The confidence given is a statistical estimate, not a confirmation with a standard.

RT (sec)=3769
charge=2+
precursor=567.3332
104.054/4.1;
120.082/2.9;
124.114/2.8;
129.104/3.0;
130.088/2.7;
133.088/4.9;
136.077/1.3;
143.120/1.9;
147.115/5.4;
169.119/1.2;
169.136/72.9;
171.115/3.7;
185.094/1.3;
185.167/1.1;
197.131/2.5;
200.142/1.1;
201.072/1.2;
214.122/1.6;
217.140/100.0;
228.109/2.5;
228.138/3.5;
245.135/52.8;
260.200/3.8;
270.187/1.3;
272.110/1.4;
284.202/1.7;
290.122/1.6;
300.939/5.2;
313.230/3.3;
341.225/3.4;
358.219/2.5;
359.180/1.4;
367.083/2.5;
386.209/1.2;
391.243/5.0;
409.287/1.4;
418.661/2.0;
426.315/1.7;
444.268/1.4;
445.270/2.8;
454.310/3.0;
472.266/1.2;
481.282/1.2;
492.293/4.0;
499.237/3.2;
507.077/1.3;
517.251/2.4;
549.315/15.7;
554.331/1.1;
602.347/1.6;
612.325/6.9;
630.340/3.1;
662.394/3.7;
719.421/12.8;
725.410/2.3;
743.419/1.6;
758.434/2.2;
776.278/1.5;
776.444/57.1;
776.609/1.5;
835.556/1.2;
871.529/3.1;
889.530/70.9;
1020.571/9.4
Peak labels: 147.115: y1 +K, 260.200: y2 +L, 391.243: y3 +M, 492.293: y4 +T, 549.315: y5 +G, 662.394: y6 +I, 719.421: y7 +G, 776.444: y8 +G, 889.530: y9 +L, 445.270: y9^2+, 1020.571: y10 +M, 245.135: b2 +LM, 358.219: b3 +L, 472.266: b5 +GG, 743.419: b8 +IGT, 129.104: y1-H2O, 130.088: y1-NH3, 758.434: y8-H2O, 725.410: b8-H2O, 217.140: a2, 444.268: a5, 143.120: internal LG-CO, 171.115: internal LG, 228.138: internal LGG, 272.110: internal GTM-H2O, 290.122: internal GTM, 341.225: internal LGGI, 359.180: internal MLGG, 104.054: Imm-M
Rank 1: LMLGGIGTMLK
Estimated probability: 0.99
Mods: none; Calculated mass: 1132.6348 Da; Precursor error: +15.0 ppm; Share of listed intensity explained: 72%; Backbone bonds with an ion: 10 of 10

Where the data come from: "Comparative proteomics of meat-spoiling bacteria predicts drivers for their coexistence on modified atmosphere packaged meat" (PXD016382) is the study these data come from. Experimental condition: material: bacterial cells; medium: meat simulation medium; time: exponential growth phase. Proteolysis was carried out with trypsin. Data were collected with HCD fragmentation on Q Exactive HF-X.